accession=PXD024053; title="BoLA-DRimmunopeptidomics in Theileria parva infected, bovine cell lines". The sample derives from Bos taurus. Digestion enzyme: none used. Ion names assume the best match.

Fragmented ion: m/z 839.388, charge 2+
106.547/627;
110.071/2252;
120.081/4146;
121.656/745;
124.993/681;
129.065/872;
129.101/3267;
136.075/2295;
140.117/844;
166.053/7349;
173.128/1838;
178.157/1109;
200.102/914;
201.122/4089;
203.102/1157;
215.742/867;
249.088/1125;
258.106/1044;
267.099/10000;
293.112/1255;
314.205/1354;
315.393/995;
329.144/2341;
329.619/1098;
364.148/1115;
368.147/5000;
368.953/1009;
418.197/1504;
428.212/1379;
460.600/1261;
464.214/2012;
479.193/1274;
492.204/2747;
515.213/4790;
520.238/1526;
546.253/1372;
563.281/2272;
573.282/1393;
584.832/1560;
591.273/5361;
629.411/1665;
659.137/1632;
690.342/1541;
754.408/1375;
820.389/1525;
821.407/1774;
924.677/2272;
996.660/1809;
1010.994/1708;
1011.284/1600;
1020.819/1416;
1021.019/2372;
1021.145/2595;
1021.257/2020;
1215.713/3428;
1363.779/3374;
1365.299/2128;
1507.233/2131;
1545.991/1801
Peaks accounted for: 166.053 (y1), 267.099 (y2), 368.147 (y3), 515.213 (y4), 129.065 (b2), 200.102 (b3), 329.144 (b4), 492.204 (b5), 591.273 (b6), 690.342 (b7), 203.102 (y2-CH4SO), 249.088 (y2-H2O), 464.214 (a5), 563.281 (a6), 258.106 (internal-GAE), 364.148 (internal-AEY), 120.081 (immonium F), 136.075 (immonium Y)
Suggested sequence: AGAEYVVESTGVFTTM[+15.9949] [0.99]
Explained intensity: 45%
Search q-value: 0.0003
Observed mass: 1676.761 Da